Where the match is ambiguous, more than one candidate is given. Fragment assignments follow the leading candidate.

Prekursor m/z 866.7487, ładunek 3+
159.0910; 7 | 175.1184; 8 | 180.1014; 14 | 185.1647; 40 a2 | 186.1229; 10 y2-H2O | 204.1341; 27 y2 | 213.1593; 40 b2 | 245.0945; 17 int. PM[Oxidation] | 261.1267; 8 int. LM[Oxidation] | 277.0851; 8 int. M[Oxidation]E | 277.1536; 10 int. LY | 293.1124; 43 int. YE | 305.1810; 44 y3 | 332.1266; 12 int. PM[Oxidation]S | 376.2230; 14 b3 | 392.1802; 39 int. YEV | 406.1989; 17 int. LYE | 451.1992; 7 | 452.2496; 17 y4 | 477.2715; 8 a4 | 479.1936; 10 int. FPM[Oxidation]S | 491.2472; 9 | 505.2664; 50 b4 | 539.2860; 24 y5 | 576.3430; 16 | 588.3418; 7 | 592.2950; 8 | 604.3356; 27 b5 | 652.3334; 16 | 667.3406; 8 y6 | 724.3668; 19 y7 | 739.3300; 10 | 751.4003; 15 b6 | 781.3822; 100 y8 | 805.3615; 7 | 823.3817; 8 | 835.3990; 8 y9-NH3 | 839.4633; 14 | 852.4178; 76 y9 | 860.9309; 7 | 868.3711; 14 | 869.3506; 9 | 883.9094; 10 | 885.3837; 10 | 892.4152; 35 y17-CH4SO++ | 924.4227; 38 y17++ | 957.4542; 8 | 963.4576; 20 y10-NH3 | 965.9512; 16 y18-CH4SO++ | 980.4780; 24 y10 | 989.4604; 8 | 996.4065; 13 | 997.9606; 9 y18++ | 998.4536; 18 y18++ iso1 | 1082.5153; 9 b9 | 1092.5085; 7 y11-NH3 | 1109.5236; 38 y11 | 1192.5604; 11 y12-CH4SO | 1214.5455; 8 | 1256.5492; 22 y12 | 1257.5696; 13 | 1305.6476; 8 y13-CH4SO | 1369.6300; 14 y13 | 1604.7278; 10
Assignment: VLYEVFPM[Oxidation]SFLM[Oxidation]EQAGGQSFTGK [near certain, 99%]
Intensity explained: 80% | Cleavages seen: 18 of 22 | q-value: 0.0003 | Neutral mass: 2597.224 Da | Stretches of unproven order: V1-L2, P7-S9, G22-K23

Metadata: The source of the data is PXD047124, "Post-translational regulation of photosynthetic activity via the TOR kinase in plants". Species sampled: Nicotiana benthamiana. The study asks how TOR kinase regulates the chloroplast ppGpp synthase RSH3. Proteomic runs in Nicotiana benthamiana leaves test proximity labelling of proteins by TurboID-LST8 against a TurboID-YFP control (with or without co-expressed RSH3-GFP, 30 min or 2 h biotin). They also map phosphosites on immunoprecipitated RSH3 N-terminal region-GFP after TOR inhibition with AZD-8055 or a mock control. The sample: material: leaf; treatment: biotin labelling; time: 30 min; extract: streptavidin enrichment of biotinylated proteins. The sample was digested using trypsin. MS instrument: Q Exactive | fragmentation: HCD.